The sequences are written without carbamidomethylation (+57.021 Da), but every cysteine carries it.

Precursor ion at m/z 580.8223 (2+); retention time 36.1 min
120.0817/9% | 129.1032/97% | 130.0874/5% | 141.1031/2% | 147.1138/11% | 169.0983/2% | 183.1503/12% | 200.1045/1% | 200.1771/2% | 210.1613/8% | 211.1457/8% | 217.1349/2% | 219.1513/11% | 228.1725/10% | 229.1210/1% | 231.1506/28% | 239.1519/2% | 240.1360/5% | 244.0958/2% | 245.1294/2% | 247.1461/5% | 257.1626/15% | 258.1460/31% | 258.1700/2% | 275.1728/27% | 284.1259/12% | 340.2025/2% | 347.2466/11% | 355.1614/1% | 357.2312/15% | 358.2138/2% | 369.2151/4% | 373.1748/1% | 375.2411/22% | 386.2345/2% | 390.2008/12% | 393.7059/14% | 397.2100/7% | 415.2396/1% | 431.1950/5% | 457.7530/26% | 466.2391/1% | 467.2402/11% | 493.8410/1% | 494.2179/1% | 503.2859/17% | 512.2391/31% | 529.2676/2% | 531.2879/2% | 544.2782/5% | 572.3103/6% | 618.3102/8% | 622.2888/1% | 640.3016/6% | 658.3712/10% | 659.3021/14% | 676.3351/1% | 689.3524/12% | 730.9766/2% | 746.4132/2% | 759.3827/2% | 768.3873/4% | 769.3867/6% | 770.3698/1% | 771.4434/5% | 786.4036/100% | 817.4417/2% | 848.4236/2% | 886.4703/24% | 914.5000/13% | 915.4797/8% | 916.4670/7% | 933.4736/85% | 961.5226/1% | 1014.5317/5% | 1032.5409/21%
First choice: KVFPADIDQK (very high)
Modified residues: none | Chemical formula: C53H85N13O16 | Intensity explained: 80% | Bonds covered: 9 of 9 | Protein match: Calreticulin-3 (CALR3, Q96L12) | Location: 111-120 | Residues the ladder does not order: none
Identified fragments:
786.4036,y7
129.1032,y1-18
933.4736,y8
258.1460,y2-17
512.2391,internal-PADID
275.1728,y2
886.4703,b8
375.2411,b3
1032.5409,y9
503.2859,y4
257.1626,y2-18
357.2312,b3-18
393.7059,y7^2
390.2008,y3
284.1259,internal-PAD
689.3524,y6
347.2466,a3
219.1513,internal-VF-28
147.1138,y1
467.2402,y8^2
228.1725,b2
120.0817,imm F
618.3102,y5
211.1457,b2-17
210.1613,b2-18
397.2100,internal-PADI
640.3016,internal-PADIDQ
572.3103,p-17^2
130.0874,y1-17
771.4434,b7
1014.5317,b9
247.1461,internal-VF
431.1950,internal-FPAD
768.3873,y7-18
245.1294,internal-FP
141.1031,internal-PA-28
358.2138,b3-17
200.1771,a2
217.1349,internal-FP-28
244.0958,internal-DQ
169.0983,internal-PA
229.1210,internal-DI
373.1748,y3-17
415.2396,internal-VFPA

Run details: Origin (species): Homo sapiens. Which fragmentation method? HCD.